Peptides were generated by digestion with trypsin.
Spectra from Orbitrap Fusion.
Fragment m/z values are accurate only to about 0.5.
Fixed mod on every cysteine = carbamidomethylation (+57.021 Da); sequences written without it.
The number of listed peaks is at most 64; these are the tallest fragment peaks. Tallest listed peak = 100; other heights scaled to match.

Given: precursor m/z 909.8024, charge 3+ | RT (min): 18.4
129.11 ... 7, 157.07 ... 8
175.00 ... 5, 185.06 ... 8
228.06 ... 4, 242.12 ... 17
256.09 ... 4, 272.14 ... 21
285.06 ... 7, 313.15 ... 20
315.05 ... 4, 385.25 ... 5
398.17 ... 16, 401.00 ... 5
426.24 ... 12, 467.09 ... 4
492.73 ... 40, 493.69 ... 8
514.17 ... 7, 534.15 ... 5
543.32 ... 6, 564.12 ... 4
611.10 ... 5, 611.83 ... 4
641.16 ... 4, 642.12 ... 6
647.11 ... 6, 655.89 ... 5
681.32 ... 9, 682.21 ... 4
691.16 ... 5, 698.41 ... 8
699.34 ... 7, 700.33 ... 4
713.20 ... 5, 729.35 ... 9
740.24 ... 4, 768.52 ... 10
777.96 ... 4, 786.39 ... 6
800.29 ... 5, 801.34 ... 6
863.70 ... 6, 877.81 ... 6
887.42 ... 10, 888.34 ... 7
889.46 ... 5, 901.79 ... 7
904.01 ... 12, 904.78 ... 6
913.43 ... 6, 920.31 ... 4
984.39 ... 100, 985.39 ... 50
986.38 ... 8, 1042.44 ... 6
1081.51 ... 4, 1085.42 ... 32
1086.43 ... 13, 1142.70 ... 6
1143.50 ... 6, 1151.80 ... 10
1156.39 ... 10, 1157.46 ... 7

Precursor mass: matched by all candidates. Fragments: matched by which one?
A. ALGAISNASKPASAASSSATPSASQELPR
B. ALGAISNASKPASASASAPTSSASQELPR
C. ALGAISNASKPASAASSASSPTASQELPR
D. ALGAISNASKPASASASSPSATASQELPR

A (ALGAISNASKPASAASSSATPSASQELPR).

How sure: confident
Assigned peaks: y1 +R 175.00; y2 +P 272.14; y3 +L 385.25; y4 +E 514.17; y6 +SQ 729.35; y8 +SA 887.42; y9 +P 984.39; y9^2 492.73; y10 +T 1085.42; y10^2 543.32; y11 +A 1156.39; y24^2 1151.80; b2 +AL 185.06; b3 +G 242.12; b4 +A 313.15; b5 +I 426.24; b8 +SNA 698.41; b10 +SK 913.43; b12 +PA 1081.51; b15^2 +SAA 655.89; b18^2 +SSS 786.39; b8-17 681.32; a5 398.17; precursor-18^3 904.01; b8-17 13C 682.21; y8 13C 888.34; y9 13C 985.39; y10 13C 1086.43; y11 13C 1157.46